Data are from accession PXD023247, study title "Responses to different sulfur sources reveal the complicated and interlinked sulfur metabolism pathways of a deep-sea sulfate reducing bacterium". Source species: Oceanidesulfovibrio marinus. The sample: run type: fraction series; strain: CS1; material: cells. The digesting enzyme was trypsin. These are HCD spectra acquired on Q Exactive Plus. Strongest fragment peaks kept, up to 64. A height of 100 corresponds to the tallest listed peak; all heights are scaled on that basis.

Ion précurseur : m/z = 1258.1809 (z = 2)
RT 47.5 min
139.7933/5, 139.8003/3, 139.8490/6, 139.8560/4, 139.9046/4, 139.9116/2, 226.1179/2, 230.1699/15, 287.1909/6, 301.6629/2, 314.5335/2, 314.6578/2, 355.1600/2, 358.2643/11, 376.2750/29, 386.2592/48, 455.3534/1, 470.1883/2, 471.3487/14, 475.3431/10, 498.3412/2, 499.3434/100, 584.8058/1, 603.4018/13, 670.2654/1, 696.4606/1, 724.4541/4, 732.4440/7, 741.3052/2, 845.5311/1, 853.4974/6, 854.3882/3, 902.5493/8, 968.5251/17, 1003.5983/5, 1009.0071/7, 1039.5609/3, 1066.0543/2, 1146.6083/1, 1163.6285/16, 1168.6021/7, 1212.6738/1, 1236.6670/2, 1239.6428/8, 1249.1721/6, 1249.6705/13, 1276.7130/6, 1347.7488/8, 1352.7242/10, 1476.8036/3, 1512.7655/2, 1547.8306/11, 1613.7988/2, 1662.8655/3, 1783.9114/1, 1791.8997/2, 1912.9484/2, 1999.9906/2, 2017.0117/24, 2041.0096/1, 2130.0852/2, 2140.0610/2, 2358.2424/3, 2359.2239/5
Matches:
1. (+229.16)-GVIPQEDAEAIC(+57.02)TGLEQVK(+229.16) [almost certain, 99%]
Mods: a TMT 6/10/11-plex tag on the N-terminus, carbamidomethylation on C12 and a TMT 6/10/11-plex tag on K19
Calculated monoisotopic mass: 2514.3405 Da
Mass error: +2.7 ppm
Intensity explained: 90%
Protein: Argininosuccinate lyase (argH, A0ABX6NEH3)
Location: 53-71
Organism: Oceanidesulfovibrio marinus
Measured neutral mass: 2514.347 Da
Ions assigned:
mz,ion
376.2750,y1
475.3431,y2
603.4018,y3
732.4440,y4
845.5311,y5
902.5493,y6
1003.5983,y7
1163.6285,y8
1276.7130,y9
1347.7488,y10
1476.8036,y11
1547.8306,y12
1662.8655,y13
1791.8997,y14
2017.0117,y16
1009.0071,y16++
2130.0852,y17
287.1909,b1
386.2592,b2
499.3434,b3
724.4541,b5
853.4974,b6
968.5251,b7
1039.5609,b8
1168.6021,b9
1239.6428,b10
1352.7242,b11
1512.7655,b12
1613.7988,b13
1783.9114,b15
1912.9484,b16
2041.0096,b17
2140.0610,b18
1146.6083,y8-NH3
1999.9906,y16-NH3
358.2643,a2
471.3487,a3
696.4606,a5
1249.1721,prec-H2O++
1249.6705,prec-NH3++
226.1179,internal-PQ
355.1600,internal-PQE
470.1883,internal-PQED
670.2654,internal-PQEDAE
230.1699,tag ion